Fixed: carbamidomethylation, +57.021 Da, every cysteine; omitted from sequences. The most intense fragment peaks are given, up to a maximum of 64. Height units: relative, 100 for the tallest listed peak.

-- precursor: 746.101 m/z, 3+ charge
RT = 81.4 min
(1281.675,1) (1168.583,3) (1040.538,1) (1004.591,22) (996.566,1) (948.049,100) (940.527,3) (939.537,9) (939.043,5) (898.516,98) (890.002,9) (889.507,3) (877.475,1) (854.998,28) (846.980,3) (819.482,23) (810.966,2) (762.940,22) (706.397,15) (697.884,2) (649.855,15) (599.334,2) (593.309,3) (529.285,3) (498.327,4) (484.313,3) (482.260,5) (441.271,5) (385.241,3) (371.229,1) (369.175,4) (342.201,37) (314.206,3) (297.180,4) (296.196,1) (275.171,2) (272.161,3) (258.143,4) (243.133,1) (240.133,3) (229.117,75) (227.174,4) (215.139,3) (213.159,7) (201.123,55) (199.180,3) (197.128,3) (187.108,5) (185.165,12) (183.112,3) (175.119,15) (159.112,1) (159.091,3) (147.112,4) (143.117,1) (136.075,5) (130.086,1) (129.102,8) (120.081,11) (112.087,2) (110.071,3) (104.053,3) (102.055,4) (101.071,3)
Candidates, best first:
1. DLIVSALLLIQYHLAQGGRR	0.99
Modifications: none
Chemical formula: C101H170N30O27
Explained intensity: 89%
Protein match: A-kinase anchor protein 3 (AKAP3, O75969)
Protein's organism: Homo sapiens
Observed mass: 2235.281 Da
Residues whose order the peaks leave open: D1-L2, Y12-R19
Peaks accounted for:
101.071	imm Q
110.071	imm H
112.087	imm R-17
136.075	imm Y
159.112	internal VS-28
175.119	y1
185.165	internal IV-28
187.108	internal VS
199.180	internal LI-28
201.123	a2
213.159	internal IV
227.174	internal LI
229.117	b2
240.133	internal VSA-18
258.143	internal VSA
272.161	internal SAL
314.206	a3
342.201	b3
371.229	internal IVSA
385.241	internal SALL
441.271	b4
529.285	y9^2
593.309	y10^2
599.334	b6
649.855	y11^2
697.884	y12-17^2
706.397	y12^2
762.940	y13^2
810.966	y14-17^2
819.482	y14^2
854.998	y15^2
877.475	y8-17
889.507	y16-18^2
890.002	y16-17^2
898.516	y16^2
939.043	y17-18^2
939.537	y17-17^2
948.049	y17^2
1004.591	y18^2
1040.538	y9-17
1168.583	y10-17
1281.675	y11-17

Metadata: The origin of the sample is Homo sapiens. Sample details: material: ejaculated spermatozoa. Fragmentation used: HCD.